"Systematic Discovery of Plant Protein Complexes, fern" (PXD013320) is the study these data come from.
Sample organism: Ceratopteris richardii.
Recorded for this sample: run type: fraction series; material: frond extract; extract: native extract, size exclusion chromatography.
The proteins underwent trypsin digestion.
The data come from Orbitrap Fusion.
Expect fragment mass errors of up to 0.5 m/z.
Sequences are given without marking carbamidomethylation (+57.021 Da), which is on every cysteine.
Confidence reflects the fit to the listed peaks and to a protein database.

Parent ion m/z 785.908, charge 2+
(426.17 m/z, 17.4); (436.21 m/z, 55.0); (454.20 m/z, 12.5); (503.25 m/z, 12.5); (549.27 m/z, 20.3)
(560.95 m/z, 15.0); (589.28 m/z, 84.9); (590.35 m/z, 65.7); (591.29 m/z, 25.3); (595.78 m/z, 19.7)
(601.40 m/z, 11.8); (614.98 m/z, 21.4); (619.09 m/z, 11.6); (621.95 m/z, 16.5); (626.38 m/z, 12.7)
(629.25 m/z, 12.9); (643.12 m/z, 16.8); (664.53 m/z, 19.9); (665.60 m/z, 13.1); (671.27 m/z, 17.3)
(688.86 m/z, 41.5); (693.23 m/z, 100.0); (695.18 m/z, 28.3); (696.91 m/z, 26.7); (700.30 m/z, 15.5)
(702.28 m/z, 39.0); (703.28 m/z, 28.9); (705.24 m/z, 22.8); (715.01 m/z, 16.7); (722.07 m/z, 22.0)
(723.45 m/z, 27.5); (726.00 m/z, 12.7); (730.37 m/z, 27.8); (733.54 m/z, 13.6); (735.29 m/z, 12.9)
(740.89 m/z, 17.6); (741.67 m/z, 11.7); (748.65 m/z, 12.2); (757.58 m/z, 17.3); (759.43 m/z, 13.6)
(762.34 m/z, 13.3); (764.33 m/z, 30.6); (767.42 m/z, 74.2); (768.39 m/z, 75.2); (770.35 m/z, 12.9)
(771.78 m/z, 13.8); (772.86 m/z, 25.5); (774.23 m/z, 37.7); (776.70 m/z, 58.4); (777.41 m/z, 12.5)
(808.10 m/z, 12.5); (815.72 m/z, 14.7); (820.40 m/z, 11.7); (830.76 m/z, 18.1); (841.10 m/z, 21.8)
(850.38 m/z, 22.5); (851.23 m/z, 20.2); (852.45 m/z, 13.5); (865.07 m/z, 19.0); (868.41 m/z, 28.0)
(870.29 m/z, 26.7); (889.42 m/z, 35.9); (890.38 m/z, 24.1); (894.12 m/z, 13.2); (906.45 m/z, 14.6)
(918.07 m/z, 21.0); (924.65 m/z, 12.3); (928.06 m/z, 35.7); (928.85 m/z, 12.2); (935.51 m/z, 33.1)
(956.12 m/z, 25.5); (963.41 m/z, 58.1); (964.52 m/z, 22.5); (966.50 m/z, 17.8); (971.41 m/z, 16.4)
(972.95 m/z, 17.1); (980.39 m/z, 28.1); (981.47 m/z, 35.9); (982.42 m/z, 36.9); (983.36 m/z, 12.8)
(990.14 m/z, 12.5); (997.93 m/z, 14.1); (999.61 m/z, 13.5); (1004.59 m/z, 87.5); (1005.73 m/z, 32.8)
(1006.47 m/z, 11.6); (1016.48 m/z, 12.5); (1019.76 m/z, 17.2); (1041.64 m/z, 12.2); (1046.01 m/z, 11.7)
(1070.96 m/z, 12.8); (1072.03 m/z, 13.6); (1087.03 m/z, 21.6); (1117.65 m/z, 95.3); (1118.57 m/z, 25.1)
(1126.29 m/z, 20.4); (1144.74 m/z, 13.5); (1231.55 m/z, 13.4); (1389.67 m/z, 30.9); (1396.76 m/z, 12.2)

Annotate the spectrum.
y5	503.25
y6 +S	590.35
y8 +WL	889.42
y9 +D	1004.59
y10 +L	1117.65
b5	454.20
b8 +LDW	868.41
b9 +L	981.47
b5-H2O	436.21
b6-H2O	549.27
b8-H2O	850.38
p-H2O^2	776.70
y6+i	591.29
y8+i	890.38
y9+i	1005.73
y10+i	1118.57

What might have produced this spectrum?
  EGPGLLDWLSGALDK [0.99]

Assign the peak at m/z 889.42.
m/z 889.42 corresponds to y8, i.e. the last 8 residues (WLSGALDK), charge 1+.

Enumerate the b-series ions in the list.
b5, b8 and b9.

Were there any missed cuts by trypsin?
Zero.

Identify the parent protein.
Uncharacterized protein (KP509_17G022500, A0A8T2SXK9), residues 30 to 44.